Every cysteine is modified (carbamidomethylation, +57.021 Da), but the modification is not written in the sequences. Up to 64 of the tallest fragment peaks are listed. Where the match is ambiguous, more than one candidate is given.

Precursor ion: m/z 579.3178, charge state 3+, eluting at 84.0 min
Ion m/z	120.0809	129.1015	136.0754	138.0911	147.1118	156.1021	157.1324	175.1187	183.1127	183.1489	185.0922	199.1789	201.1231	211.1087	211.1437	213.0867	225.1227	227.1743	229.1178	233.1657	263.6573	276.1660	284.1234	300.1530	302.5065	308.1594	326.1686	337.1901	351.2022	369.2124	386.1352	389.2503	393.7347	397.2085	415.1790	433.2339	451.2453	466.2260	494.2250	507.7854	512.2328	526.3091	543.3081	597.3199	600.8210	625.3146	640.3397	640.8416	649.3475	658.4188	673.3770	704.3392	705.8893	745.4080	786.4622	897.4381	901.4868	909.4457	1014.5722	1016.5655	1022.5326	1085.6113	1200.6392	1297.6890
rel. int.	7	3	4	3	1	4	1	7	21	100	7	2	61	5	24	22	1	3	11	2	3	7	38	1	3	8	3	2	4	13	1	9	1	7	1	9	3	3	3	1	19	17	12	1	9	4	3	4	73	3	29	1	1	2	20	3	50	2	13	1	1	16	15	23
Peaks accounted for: 175.1187 [y1 +R], 276.1660 [y2 +T], 389.2503 [y3 +L], 526.3091 [y4 +H], 263.6573 [y4²⁺], 673.3770 [y5 +F], 337.1901 [y5²⁺], 786.4622 [y6 +I], 393.7347 [y6²⁺], 901.4868 [y7 +D], 451.2453 [y7²⁺], 1014.5722 [y8 +I], 507.7854 [y8²⁺], 1085.6113 [y9 +A], 543.3081 [y9²⁺], 1200.6392 [y10 +D], 600.8210 [y10²⁺], 1297.6890 [y11 +P], 649.3475 [y11²⁺], 705.8893 [y12²⁺ +I], 229.1178 [b2 +EV], 326.1686 [b3 +P], 640.3397 [y11-H2O²⁺], 745.4080 [y13-H2O²⁺], 211.1087 [b2-H2O], 308.1594 [b3-H2O], 201.1231 [a2], 183.1489 [int PI-CO], 185.0922 [int PD-CO], 211.1437 [int PI], 213.0867 [int PD], 284.1234 [int PDA], 300.1530 [int DAI], 397.2085 [int IPDA], 415.1790 [int DAID], 512.2328 [int PDAID], 625.3146 [int PDAIDI], 120.0809 [imm(F)], 640.8416 [y11-H2O²⁺ isotope]
Top hit: EVPIPDAIDIFHLTR
Certainty: high, 99%
Modifications: none
Calculated mass: 1734.9305 Da
Error: +0.6 ppm
Explained intensity: 87%
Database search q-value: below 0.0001
Protein match: ATP-binding cassette sub-family F member 2 (100122186, A0A7M7IVS1)
Residues whose order the peaks leave open: E1-V2

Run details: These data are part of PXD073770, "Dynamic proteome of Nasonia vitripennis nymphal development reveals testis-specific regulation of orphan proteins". Derived from Nasonia vitripennis. The digesting enzyme was trypsin. Instrument: Q Exactive HF.